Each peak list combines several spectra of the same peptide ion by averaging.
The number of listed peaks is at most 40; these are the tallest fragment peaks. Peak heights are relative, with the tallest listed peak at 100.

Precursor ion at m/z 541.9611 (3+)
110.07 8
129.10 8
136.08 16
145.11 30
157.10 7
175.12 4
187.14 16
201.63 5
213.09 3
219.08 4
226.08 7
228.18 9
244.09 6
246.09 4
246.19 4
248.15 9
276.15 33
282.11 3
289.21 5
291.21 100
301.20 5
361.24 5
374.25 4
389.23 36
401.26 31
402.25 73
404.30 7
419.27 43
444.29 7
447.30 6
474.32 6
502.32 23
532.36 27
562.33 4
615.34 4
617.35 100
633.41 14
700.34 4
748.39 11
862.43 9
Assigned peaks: 291.21 = y1 +K(+144.10), 419.27 = y2 +Q, 532.36 = y3 +I, 633.41 = y4 +T, 276.15 = b1 +(+144.10)-M, 389.23 = b2 +I, 502.32 = b3 +L, 617.35 = b4 +D, 748.39 = b5 +M, 862.43 = b6 +N, 401.26 = y2-H2O, 402.25 = y2-NH3, 201.63 = y2-NH3 2+, 248.15 = a1, 361.24 = a2, 474.32 = a3, 226.08 = internal NE-H2O, 244.09 = internal NE, 246.09 = internal MN, 145.11 = whole tag
Call: (+144.10)-MILDMNETIQK(+144.10), 99%
Theoretical neutral mass: 1622.8615 Da | Matched intensity: 82% | Bonds covered: 10 of 10 | Stretches of unproven order: none

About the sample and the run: The specimen is from Plasmodium falciparum. Peptides were fragmented with HCD.